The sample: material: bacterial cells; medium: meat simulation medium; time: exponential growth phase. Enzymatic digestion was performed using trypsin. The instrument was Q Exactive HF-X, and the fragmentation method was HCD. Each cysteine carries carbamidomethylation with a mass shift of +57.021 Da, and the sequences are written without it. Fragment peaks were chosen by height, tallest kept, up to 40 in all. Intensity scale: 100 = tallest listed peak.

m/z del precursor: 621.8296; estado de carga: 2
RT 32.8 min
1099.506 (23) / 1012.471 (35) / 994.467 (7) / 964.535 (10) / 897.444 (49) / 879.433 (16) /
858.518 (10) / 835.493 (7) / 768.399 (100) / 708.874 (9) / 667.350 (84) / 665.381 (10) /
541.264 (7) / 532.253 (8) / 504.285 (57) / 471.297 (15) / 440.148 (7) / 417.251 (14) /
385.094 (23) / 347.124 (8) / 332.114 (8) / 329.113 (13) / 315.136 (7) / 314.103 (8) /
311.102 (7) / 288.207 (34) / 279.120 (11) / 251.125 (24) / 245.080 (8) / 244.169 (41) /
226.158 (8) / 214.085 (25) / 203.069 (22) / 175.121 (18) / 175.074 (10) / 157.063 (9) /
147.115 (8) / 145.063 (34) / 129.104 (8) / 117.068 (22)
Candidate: MFEAVGHPVQK
How sure: 90%
Other contenders: none close
Molecular formula: C56H87N15O15S | Bond coverage: 5 of 10 | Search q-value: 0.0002 | Protein: Pseudouridine synthase (rluB, A0A1D2LJ05) | Protein's organism: Brochothrix thermosphacta | Order taken from the database: M1-F2, A4-V5, G6-H7, P8-Q10
Interpreted peaks:
1099.506 (23) (none) / 1012.471 (35) (none) / 994.467 (7) (none) / 964.535 (10) (y9) / 897.444 (49) (none) / 879.433 (16) (none) /
858.518 (10) (none) / 835.493 (7) (y8) / 768.399 (100) (none) / 708.874 (9) (none) / 667.350 (84) (none) / 665.381 (10) (y6) /
541.264 (7) (none) / 532.253 (8) (none) / 504.285 (57) (none) / 471.297 (15) (y4) / 440.148 (7) (none) / 417.251 (14) (none) /
385.094 (23) (none) / 347.124 (8) (none) / 332.114 (8) (none) / 329.113 (13) (none) / 315.136 (7) (none) / 314.103 (8) (none) /
311.102 (7) (none) / 288.207 (34) (none) / 279.120 (11) (b2) / 251.125 (24) (a2) / 245.080 (8) (none) / 244.169 (41) (none) /
226.158 (8) (none) / 214.085 (25) (none) / 203.069 (22) (none) / 175.121 (18) (none) / 175.074 (10) (none) / 157.063 (9) (none) /
147.115 (8) (y1) / 145.063 (34) (none) / 129.104 (8) (y1-H2O) / 117.068 (22) (none)
Probable co-eluting peptide: GSSDETYSELR (2+), giving 145.063 is b2; 175.121 is y1; 288.207 is y2; 347.124 is b4; 417.251 is y3; 504.285 is y4; 667.350 is y5; 768.399 is y6; 897.444 is y7; 1012.471 is y8; 1099.506 is y9